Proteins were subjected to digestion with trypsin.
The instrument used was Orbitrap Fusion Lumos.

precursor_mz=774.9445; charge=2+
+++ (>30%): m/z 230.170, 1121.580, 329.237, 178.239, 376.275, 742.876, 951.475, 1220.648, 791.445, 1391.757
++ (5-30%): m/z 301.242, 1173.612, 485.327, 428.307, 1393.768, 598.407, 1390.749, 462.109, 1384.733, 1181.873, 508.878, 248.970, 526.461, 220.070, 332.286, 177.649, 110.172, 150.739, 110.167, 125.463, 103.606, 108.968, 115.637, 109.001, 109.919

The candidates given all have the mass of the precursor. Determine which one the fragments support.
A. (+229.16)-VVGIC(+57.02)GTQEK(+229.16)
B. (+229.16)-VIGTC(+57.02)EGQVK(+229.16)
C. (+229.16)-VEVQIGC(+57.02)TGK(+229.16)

Pick A, (+229.16)-VVGIC(+57.02)GTQEK(+229.16).

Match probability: 99%
Fragment assignments: whole tag = 230.170 | a1 = 301.242 | b1 = 329.237 | y1 = 376.275 | b2 = 428.307 | b3 = 485.327 | b4 = 598.407 | y5 = 791.445 | y6 = 951.475 | y8 = 1121.580 | b9 = 1173.612 | y9 = 1220.648